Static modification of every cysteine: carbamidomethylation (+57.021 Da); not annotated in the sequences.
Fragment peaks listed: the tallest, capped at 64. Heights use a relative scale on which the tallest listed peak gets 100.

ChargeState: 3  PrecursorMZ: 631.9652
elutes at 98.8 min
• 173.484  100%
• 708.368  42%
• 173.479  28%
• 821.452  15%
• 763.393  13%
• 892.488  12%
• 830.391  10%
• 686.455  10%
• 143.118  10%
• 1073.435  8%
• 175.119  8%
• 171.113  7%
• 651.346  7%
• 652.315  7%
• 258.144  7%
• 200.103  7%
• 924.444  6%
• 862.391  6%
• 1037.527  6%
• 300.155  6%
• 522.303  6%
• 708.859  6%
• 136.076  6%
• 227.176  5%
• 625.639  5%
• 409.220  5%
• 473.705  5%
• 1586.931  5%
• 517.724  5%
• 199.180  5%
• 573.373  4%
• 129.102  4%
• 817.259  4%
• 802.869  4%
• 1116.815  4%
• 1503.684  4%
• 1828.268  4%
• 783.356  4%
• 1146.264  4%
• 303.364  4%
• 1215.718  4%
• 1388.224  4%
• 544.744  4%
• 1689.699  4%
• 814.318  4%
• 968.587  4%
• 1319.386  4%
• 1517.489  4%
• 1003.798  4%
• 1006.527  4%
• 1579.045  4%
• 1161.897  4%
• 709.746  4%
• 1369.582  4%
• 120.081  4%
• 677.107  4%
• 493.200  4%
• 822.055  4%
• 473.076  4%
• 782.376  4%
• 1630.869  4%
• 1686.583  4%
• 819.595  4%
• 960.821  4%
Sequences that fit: none found
Precursor neutral mass: 1892.874 Da

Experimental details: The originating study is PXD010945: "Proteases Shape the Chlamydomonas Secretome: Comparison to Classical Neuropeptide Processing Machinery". Source species: Chlamydomonas reinhardtii. Soluble mating secretome separated by SDS-PAGE, gel slices in-gel digested with trypsin; nanoUPLC C18 reversed-phase, 3-35% acetonitrile gradient, Orbitrap Fusion DDA; Mascot search. Conditions of this sample: material: soluble secretome of mating gametes; extract: SDS-PAGE gel slice, tryptic digest. Peptides were generated by digestion with trypsin. Fragmentation by HCD; spectra measured on Orbitrap Fusion.